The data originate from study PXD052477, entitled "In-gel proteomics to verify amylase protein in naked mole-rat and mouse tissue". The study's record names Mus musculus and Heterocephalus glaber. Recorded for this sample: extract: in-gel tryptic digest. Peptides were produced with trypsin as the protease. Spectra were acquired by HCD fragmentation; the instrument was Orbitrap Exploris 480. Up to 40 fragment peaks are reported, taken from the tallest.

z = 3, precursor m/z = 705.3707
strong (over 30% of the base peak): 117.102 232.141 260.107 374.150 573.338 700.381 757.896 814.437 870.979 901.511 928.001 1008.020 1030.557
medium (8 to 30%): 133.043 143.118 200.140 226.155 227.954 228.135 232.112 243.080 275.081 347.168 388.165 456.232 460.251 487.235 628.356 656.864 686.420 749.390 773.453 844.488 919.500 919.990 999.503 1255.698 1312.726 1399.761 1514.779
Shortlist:
#1 VC(+57.02)NLIDSGPKEGASILLDGR | firm
Molecular formula: C89H152N26O31S
Error: +3.1 ppm
Cleavages seen: 17 of 19
Annotation:
133.043	imm. C(cam)
200.140	int NL-CO
226.155	int PK
228.135	int NL
232.112	a2
232.141	y2
260.107	b2
275.081	int C(+57.02)N
347.168	y3
374.150	b3
388.165	int C(+57.02)NL
460.251	y4
487.235	b4
573.338	y5
628.356	y12++
656.864	y13++
686.420	y6
700.381	y14++
757.896	y15++
773.453	y7
814.437	y16++
844.488	y8
870.979	y17++
901.511	y9
928.001	y18++
999.503	y19-NH3++
1008.020	y19++
1030.557	y10
1255.698	y12
1312.726	y13
1399.761	y14
1514.779	y15